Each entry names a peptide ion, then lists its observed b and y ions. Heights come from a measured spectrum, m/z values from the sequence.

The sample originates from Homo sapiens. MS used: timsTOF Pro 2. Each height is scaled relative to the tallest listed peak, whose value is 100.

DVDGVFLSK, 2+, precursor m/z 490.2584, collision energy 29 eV
330.130 21 b(3)
347.229 16 y(3)
494.297 23 y(4)
633.288 18 b(6)
650.387 70 y(6)
765.414 100 y(7)

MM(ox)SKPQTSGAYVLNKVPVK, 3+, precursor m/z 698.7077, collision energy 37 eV
343.234 89 y(3)
442.302 38 y(4)
494.210 25 b(4)
518.234 100 b(10)++
565.850 61 y(10)++
570.397 40 y(5)
637.877 44 y(12)++
684.440 51 y(6)
688.401 34 y(13)++
752.430 34 y(14)++
797.524 47 y(7)
800.956 51 y(15)++
820.369 25 b(7)
826.910 45 b(15)++
865.004 40 y(16)++
896.593 71 y(8)
907.401 53 b(8)
964.423 36 b(9)
982.038 26 y(18)++
1035.460 33 b(10)
1059.656 15 y(9)
1187.715 32 y(11)
1198.523 23 b(11)

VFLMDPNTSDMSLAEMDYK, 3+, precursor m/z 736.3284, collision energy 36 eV
247.144 52 b(2)
360.228 6 b(3)
425.203 74 y(3)
491.269 79 b(4)
556.244 64 y(4)
606.296 48 b(5)
685.286 43 y(5)
756.323 100 y(6)
801.345 70 y(14)++
858.858 38 y(15)++
869.407 30 y(7)
918.439 26 b(8)
956.439 45 y(8)
1087.480 52 y(9)
1120.498 39 b(10)
1202.507 45 y(10)
1289.539 29 y(11)
1338.570 13 b(12)

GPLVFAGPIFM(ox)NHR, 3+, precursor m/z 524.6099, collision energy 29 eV
268.166 68 b(3)
367.234 41 b(4)
426.221 82 y(3)
465.734 95 y(7)++
494.245 89 y(8)++
529.764 81 y(9)++
573.256 48 y(4)
603.298 100 y(10)++
709.374 79 y(12)++
720.325 62 y(5)
739.414 56 b(8)
833.409 59 y(6)
930.461 58 y(7)
987.483 32 y(8)
1058.520 38 y(9)
1205.588 28 y(10)

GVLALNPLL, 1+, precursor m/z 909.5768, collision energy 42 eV
341.218 35 b(4)
342.239 46 y(3)
454.302 45 b(5)
456.282 50 y(4)
568.345 100 b(6)
569.366 3 y(5)
640.403 33 y(6)
753.487 30 y(7)
778.482 35 b(8)

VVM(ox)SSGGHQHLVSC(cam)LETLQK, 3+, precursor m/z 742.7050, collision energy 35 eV
275.171 71 y(2)
346.180 38 b(3)
388.255 91 y(3)
433.212 49 b(4)
489.303 69 y(4)
518.735 97 b(10)++
520.244 87 b(5)
575.277 35 b(11)++
577.265 51 b(6)
618.346 34 y(5)
624.811 48 b(12)++
664.356 46 y(11)++
668.327 52 b(13)++
728.385 58 y(12)++
731.430 62 y(6)
748.343 72 b(14)++
825.425 38 y(14)++
853.936 100 y(15)++
869.406 55 b(16)++
897.452 57 y(16)++
919.930 36 b(17)++
940.968 52 y(17)++
978.492 59 y(8)
1014.485 57 y(18)++
1040.501 74 b(19)++
1064.020 43 y(19)++
1077.561 32 y(9)

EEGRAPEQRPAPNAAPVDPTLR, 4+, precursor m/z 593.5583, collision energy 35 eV
389.251 52 y(3)
399.229 43 y(7)++
472.215 28 b(4)
486.303 100 y(4)
543.252 25 b(5)
601.330 36 y(5)
611.302 38 b(11)++
659.859 24 y(13)++
700.399 33 y(6)
716.850 58 b(13)++
737.910 5 y(14)++
752.369 48 b(14)++
769.348 17 b(7)
787.887 26 b(15)++
797.452 62 y(7)
836.414 26 b(16)++
868.489 23 y(8)
939.526 15 y(9)
1150.560 32 b(10)
1318.711 20 y(13)